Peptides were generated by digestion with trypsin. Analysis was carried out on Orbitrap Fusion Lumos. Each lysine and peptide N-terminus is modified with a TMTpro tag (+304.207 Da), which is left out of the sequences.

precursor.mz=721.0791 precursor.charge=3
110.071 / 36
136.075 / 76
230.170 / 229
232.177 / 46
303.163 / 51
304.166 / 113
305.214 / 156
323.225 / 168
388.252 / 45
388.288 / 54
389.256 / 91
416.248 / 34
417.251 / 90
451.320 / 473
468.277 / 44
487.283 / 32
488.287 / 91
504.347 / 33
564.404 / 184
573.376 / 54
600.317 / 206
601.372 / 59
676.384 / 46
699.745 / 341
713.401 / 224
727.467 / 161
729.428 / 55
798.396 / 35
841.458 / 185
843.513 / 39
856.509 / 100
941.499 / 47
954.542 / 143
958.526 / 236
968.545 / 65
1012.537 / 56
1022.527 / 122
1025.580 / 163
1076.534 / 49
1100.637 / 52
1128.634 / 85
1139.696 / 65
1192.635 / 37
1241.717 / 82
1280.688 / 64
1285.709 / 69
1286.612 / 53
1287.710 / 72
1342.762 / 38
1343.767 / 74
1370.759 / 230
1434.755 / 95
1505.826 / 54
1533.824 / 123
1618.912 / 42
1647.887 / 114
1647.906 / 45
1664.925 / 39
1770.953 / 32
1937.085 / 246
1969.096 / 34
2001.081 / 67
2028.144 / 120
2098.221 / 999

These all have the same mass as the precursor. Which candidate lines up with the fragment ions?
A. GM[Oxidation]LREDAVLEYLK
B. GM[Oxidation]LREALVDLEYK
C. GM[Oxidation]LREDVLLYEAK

The peptide is GM[Oxidation]LREDAVLEYLK (A).

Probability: 0.99
What each peak is: Y immonium at 136.075, cleaved tag at 305.214, y1 at 451.320, y2 at 564.404, precursor-CH4SO+++ at 699.745, y3 at 727.467, y4 at 856.509, b6-CH4SO at 958.526, b6 at 1022.527, b7-NH3 at 1076.534, b8-CH4SO at 1128.634, y7 at 1139.696, b8 at 1192.635, b9-CH4SO at 1241.717, b9-H2O at 1287.710, b10-CH4SO at 1370.759, b10 at 1434.755, b11-CH4SO at 1533.824